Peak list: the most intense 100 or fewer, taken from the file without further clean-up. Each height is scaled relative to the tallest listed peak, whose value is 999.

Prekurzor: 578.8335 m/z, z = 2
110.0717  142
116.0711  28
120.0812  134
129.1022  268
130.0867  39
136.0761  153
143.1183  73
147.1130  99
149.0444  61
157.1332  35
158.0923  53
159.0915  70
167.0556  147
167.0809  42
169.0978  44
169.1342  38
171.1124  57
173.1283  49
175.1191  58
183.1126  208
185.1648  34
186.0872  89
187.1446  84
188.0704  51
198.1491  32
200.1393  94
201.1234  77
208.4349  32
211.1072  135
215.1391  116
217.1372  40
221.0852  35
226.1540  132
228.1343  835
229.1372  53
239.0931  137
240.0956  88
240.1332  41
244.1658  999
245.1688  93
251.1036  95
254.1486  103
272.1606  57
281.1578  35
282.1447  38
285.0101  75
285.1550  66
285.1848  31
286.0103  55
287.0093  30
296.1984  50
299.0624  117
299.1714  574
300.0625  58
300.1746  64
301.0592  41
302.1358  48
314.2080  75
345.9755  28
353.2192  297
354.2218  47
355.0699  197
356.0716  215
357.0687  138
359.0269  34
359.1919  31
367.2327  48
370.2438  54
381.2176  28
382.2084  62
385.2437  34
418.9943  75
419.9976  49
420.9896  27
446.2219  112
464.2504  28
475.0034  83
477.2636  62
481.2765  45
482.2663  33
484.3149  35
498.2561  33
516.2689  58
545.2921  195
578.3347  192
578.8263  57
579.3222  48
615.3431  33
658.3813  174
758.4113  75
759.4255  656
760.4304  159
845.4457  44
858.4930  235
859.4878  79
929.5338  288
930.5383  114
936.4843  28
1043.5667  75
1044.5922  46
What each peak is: 147.11: y1; 244.17: y2; 359.19: y3; 446.22: y4; 545.29: y5; 658.38: y6; 759.43: y7; 858.49: y8; 929.53: y9; 1043.57: y10; 228.13: b2; 299.17: b3; 129.10: y1-H2O; 130.09: y1-NH3; 226.15: y2-H2O; 211.11: b2-NH3; 281.16: b3-H2O; 282.14: b3-NH3; 381.22: b4-NH3; 481.28: b5-H2O; 482.27: b5-NH3; 200.14: a2; 143.12: int. AV-CO; 158.09: int. NA-CO; 171.11: int. AV; 173.13: int. VT-CO; 183.11: int. VT-H2O; 186.09: int. NA; 187.14: int. TI-CO; 201.12: int. VT; 215.14: int. TI; 254.15: int. AVT-H2O; 272.16: int. AVT; 285.16: int. NAV; 296.20: int. VTI-H2O; 302.14: int. VSD; 314.21: int. VTI; 385.24: int. AVTI; 229.14: b2 isotope; 245.17: y2 isotope; 300.17: b3 isotope; 760.43: y7 isotope; 930.54: y9 isotope
Sequence: LNAVTIVSDPK
Probability: 99%
Also possible: none
PTMs: none | Formula: C51H89N13O17 | Monoisotopic mass: 1155.6499 Da | Precursor mass error: +2.2 ppm | Matched intensity: 62% | Bond coverage: 10 of 10 | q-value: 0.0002 | Stretches of unproven order: none

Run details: Proteins were digested with trypsin. Fragment spectra were generated by HCD and measured on Q Exactive.